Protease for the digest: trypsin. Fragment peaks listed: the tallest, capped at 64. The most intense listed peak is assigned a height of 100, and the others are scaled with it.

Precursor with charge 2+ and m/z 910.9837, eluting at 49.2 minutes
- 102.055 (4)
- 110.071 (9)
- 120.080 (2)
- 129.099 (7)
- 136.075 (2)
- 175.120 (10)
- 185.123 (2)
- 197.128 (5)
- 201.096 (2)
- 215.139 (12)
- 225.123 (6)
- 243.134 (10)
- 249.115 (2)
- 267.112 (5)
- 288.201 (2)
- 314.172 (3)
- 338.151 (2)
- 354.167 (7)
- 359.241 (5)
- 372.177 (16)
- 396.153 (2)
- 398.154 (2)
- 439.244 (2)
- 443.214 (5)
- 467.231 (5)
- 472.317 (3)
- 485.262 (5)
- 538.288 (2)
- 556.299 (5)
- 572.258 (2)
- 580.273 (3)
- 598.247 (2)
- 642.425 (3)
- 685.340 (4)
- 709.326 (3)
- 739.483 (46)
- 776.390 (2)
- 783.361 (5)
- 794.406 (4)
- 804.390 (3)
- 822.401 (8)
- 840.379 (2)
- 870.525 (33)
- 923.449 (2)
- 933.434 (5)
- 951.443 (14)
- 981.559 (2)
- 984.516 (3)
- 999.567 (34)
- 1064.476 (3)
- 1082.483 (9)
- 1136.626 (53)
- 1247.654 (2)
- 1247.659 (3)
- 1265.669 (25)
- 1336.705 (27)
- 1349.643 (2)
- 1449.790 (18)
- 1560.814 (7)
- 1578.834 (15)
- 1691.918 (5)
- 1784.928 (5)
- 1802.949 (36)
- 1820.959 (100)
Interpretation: EIELAEHEMPGLIAIR (prob. 99%)
Mods: none
Formula: C80H133N21O25S
Theoretical neutral mass: 1819.9502 Da
Precursor mass error: +1.4 ppm
Intensity explained: 84%
Cleavages seen: 14 of 15
Measured neutral mass: 1819.953 Da
Order not fixed by the main ion series: G11-L12
Labelled peaks: {"175.120": "y1", "288.201": "y2", "359.241": "y3", "642.425": "y6", "739.483": "y7", "870.525": "y8", "999.567": "y9", "1136.626": "y10", "1265.669": "y11", "1336.705": "y12", "1449.790": "y13", "1578.834": "y14", "1691.918": "y15", "243.134": "b2", "372.177": "b3", "485.262": "b4", "556.299": "b5", "685.340": "b6", "822.401": "b7", "951.443": "b8", "1082.483": "b9", "1349.643": "b12", "981.559": "y9-18", "1247.659": "y11-18", "1560.814": "y14-18", "225.123": "b2-18", "354.167": "b3-18", "538.288": "b5-18", "804.390": "b7-18", "933.434": "b8-18", "1064.476": "b9-18", "102.055": "a1", "215.139": "a2", "794.406": "a7", "923.449": "a8", "1820.959": "parent", "267.112": "EH internal", "314.172": "ELA internal", "396.153": "EHE internal", "443.214": "ELAE internal", "110.071": "imm(H)"}